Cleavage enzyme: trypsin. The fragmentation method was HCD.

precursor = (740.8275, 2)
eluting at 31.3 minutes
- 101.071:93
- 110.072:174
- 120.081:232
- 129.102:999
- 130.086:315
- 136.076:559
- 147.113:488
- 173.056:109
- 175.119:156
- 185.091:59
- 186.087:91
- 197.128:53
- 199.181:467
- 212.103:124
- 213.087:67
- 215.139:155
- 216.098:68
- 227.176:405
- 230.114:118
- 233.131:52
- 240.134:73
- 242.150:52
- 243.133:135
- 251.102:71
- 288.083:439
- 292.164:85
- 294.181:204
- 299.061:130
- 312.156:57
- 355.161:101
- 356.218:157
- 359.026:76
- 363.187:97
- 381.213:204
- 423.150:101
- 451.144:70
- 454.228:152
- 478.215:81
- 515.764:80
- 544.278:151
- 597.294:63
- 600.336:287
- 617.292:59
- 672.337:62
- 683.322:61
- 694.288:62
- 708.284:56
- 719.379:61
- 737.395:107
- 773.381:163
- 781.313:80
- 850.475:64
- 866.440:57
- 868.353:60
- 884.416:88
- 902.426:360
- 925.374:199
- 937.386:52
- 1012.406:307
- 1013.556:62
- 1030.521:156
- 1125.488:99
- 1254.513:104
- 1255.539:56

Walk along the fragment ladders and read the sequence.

Precursor neutral mass is 1479.640 Da (m/z 740.8275, charge state 2+).

Reading from the C-terminal end, the y series starts at water plus a proton (19.018):
y1 147.113: +128.095 = K
y2 294.181: +147.068 = F
y3 381.213: +87.032 = S
y4 544.278: +163.065 = Y
y5 672.337: +128.059 = Q
y6 773.381: +101.044 = T
y7 902.426: +129.045 = E
y8 1030.521: +128.095 = K
MH+ - last y ion: 450.13 = a stretch that the mass alone does not identify

The b series is read from the N-terminus and starts from a proton (1.007):
b2 173.056: +172.049 = a gap that fits D + G (order open)
b3 288.083: +115.027 = D
b4 451.144: +163.061 = Y
b6 708.284: +257.140 = a gap that fits E + K, or R + T (order open)
b8 937.386: +229.102 = a gap that fits Q + T (order open)

So far the sequence reads {172.049}DYKETQYSFK, with masses in place of the unread parts.

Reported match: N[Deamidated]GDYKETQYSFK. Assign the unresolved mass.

172.049 = N[Deamidated]G (calculated 172.048)
Peptide mass: 1479.652 Da (calculated).

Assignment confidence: probable
Peaks accounted for: 147.113 is y1, 294.181 is y2, 381.213 is y3, 544.278 is y4, 672.337 is y5, 773.381 is y6, 902.426 is y7, 1030.521 is y8, 515.764 is y8(2+), 597.294 is y9(2+), 683.322 is y11(2+), 173.056 is b2, 288.083 is b3, 451.144 is b4, 708.284 is b6, 937.386 is b8, 129.102 is y1-H2O, 130.086 is y1-NH3, 884.416 is y7-H2O, 423.150 is a4, 101.071 is Imm-Q, 120.081 is Imm-F, 136.076 is Imm-Y